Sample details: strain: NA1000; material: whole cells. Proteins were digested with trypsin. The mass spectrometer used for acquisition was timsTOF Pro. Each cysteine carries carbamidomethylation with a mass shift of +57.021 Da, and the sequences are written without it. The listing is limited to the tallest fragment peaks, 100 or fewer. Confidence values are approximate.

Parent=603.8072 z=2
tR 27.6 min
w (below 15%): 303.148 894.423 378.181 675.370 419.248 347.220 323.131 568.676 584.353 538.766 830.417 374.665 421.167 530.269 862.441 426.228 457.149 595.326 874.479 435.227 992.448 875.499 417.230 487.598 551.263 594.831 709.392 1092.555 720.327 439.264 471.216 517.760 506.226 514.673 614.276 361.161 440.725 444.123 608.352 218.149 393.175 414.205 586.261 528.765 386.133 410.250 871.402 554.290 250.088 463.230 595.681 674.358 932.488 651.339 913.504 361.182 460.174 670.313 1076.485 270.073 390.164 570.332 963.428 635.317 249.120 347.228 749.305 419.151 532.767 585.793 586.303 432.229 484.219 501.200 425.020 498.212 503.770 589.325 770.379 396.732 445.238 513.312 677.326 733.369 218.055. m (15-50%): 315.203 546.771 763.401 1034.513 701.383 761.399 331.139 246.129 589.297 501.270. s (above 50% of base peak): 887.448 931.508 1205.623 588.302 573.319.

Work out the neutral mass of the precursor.
Using (m/z − 1.00728) × 2, the mass is 1205.600 Da.

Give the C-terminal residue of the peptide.
Lysine, K.

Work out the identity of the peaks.
218.149 y2 +AK, 315.203 y3 +P, 501.270 y5 +GE, 588.302 y6 +S, 701.383 y7 +L, 830.417 y8 +E, 887.448 y9 +G, 1034.513 y10 +F, 517.760 y10^2+, 506.226 b5, 426.228 y4-H2O, 435.227 y9-H2O^2+

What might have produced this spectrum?
1. ATFGELSGEPAK (fairly high)

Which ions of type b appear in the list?
b5.

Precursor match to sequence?
The computed m/z is 603.8037; the error is therefore +5.8 ppm.

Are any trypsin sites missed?
No, none.